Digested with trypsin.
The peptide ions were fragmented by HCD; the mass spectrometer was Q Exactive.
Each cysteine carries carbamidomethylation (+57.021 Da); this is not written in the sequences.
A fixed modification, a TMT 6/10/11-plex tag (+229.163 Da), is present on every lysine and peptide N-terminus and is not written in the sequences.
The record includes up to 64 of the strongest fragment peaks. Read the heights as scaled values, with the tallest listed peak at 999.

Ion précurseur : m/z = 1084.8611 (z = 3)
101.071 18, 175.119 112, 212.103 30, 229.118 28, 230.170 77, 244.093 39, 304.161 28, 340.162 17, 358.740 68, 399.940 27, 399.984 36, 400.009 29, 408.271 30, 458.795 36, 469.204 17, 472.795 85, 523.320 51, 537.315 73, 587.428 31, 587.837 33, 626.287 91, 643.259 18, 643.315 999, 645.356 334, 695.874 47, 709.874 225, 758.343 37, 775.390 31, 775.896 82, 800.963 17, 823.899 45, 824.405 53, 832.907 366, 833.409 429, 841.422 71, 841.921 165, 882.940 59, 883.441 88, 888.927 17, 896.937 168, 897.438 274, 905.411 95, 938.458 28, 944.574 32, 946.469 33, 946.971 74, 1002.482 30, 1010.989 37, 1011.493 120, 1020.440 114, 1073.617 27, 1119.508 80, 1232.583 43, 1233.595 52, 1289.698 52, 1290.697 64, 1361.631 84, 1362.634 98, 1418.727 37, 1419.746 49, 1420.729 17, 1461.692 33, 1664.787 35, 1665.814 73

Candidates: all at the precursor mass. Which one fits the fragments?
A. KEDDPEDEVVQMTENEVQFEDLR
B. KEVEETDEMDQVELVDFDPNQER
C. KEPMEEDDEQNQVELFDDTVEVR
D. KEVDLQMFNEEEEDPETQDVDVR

B fits best. For the b and y ions, the match counts are 3 for A, 27 for B, 8 for C and 4 for D.

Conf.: firm
Fragment matches:
mz,ion
175.119,y1
304.161,y2
643.315,y5
758.343,y6
905.411,y7
1020.440,y8
1119.508,y9
1232.583,y10
1361.631,y11
587.428,b1
358.740,b2(2+)
408.271,b3(2+)
944.574,b4
472.795,b4(2+)
1073.617,b5
537.315,b5(2+)
587.837,b6(2+)
1289.698,b7
645.356,b7(2+)
1418.727,b8
709.874,b8(2+)
775.390,b9(2+)
1664.787,b10
832.907,b10(2+)
896.937,b11(2+)
946.469,b12(2+)
1010.989,b13(2+)
626.287,y5-NH3
823.899,b10-H2O(2+)
824.405,b10-NH3(2+)
1002.482,b13-NH3(2+)
212.103,internal-PN
229.118,internal-EV
244.093,internal-DQ
340.162,internal-PNQ
469.204,internal-PNQE
101.071,imm. Q
230.170,tag ion
833.409,b10(2+) M+1
897.438,b11(2+) M+1
946.971,b12(2+) M+1
1233.595,y10 M+1
1290.697,b7 M+1
1362.634,y11 M+1